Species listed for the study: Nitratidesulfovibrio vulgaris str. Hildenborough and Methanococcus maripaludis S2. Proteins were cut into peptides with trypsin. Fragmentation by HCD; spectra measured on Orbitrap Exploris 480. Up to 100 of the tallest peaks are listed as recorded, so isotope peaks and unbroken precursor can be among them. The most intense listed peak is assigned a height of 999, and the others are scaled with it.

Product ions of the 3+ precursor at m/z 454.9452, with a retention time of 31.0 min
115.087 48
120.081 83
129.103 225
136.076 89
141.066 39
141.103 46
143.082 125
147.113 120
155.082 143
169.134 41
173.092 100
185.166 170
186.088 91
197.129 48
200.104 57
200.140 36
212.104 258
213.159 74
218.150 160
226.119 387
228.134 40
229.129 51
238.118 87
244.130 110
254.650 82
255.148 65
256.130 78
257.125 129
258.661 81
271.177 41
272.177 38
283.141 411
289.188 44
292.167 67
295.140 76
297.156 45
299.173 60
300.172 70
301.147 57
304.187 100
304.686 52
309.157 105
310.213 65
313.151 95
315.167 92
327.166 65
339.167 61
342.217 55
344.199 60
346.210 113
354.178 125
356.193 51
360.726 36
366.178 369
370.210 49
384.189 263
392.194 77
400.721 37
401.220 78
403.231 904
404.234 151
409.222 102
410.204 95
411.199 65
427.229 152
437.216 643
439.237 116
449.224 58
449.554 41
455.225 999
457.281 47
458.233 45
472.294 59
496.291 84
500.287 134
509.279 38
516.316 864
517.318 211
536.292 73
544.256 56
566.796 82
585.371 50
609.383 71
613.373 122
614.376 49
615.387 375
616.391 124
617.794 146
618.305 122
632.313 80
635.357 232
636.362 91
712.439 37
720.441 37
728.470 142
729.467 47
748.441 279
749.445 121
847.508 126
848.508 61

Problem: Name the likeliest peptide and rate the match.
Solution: YKFPVLVIGGAAK
Assignment confidence: 0.99

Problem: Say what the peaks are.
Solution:
120.08: Imm-F
129.10: y(1)-H2O
136.08: Imm-Y
147.11: y(1)
186.09: int. GGA
200.10: int. GAA
200.14: y(2)-H2O
218.15: y(2)
228.13: int. IGG
257.13: int. GGAA
258.66: y(6)^2
271.18: y(3)-H2O
289.19: y(3)
292.17: b(2)
299.17: int. IGGA
310.21: int. PVL
344.20: int. FPV
346.21: y(4)
403.23: y(5)
404.23: y(5) iso1
439.24: b(3)
457.28: int. FPVL
472.29: int. KFPV
516.32: y(6)
517.32: y(6) iso1
536.29: b(4)
615.39: y(7)
616.39: y(7) iso1
635.36: b(5)
636.36: b(5) iso1
720.44: a(6)
728.47: y(8)
748.44: b(6)
749.45: b(6) iso1
847.51: b(7)
848.51: b(7) iso1

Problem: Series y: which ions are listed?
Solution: y1, y2, y3, y4, y5, y6, y7 and y8.